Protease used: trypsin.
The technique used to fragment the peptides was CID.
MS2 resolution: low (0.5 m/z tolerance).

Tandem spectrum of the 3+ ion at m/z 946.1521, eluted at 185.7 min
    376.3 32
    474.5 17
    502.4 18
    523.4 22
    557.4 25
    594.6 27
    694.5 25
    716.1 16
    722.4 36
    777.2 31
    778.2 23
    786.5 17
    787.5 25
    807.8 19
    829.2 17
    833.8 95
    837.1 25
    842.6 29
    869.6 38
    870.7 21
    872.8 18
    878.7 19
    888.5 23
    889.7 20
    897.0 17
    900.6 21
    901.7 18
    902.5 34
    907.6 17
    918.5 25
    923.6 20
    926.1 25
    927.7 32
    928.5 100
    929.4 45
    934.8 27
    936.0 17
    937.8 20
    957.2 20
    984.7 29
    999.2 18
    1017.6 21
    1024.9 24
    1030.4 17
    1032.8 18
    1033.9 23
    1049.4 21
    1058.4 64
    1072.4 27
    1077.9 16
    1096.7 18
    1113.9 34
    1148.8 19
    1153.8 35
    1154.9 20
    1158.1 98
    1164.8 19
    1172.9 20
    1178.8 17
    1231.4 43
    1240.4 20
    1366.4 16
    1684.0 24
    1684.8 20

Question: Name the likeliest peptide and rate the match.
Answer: (tmt)-IVDDC(cam)GGAFTM(ox)GTIGGGIFQAFK(tmt)
How sure: firm

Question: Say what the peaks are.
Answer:
* 376.3 = y1
* 523.4 = y2
* 722.4 = y4
* 869.6 = y5
* 1096.7 = y8
* 1153.8 = y9
* 786.5 = y13++
* 837.1 = y14++
* 557.4 = b3
* 1017.6 = b8
* 842.6 = b14++
* 927.7 = b17++
* 984.7 = b18++
* 1058.4 = b19++
* 1231.4 = b22++
* 1148.8 = b21-H2O++
* 918.5 = a7
* 870.7 = y5 13C
* 1154.9 = y9 13C

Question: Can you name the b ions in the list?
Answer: b3, b8, b14, b17, b18, b19 and b22.